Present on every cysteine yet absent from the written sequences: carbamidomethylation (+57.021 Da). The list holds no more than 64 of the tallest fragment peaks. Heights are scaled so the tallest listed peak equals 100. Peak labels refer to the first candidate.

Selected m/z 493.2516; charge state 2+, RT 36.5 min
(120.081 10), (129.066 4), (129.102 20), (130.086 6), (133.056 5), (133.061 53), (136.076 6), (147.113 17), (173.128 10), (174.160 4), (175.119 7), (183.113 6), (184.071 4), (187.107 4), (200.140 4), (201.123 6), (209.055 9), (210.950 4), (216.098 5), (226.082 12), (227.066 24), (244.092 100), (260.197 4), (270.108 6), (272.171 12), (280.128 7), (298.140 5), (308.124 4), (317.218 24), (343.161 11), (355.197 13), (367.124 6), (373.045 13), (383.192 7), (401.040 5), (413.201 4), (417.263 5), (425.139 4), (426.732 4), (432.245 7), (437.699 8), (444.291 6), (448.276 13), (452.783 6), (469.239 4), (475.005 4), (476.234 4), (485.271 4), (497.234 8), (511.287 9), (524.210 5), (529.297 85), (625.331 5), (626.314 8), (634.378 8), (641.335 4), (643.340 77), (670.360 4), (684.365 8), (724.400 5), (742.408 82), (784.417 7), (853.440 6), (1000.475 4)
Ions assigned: [(129.102, "y1-H2O"), (130.086, "y1-NH3"), (147.113, "y1"), (216.098, "a2"), (226.082, "b2-H2O"), (227.066, "b2-NH3"), (244.092, "b2"), (260.197, "y2"), (270.108, "int(PDG)"), (317.218, "y3"), (343.161, "b3"), (383.192, "int(PDGL)"), (426.732, "y8-H2O²⁺"), (432.245, "y4"), (511.287, "y5-H2O"), (529.297, "y5"), (625.331, "y6-H2O"), (626.314, "y6-NH3"), (643.340, "y6"), (724.400, "y7-H2O"), (742.408, "y7"), (853.440, "y8-NH3")]
Putative peptide: DQVNPDGLK
Match confidence: confident, 99%
PTMs: none
Elemental formula: C41H68N12O16
Intensity explained: 63%
Cleavages seen: 7 of 8
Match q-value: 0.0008
Protein match: Lipase 4 (LIP4, Q9P8W1)
Location: 445-453
Neutral mass: 984.489 Da
Order taken from the database: D1-Q2

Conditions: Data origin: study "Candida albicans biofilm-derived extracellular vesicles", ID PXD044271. The sample was taken from Candida albicans. Biofilm EVs (20 µg protein) lysed in SDS with sonication, TCA precipitated, SP3 bead cleanup, DTT/IAA, Trypsin/Lys-C digestion; nanoLC (PepMap C18) coupled to Q Exactive, data-dependent MS/MS, Mascot search against Swiss-Prot Fungi. Conditions of this sample: strain: SC5314; material: biofilm-derived extracellular vesicles; medium: RPMI 1640 with HEPES; time: 48 h biofilm growth. Digested with trypsin. Measurements were performed with Q Exactive HF as the instrument.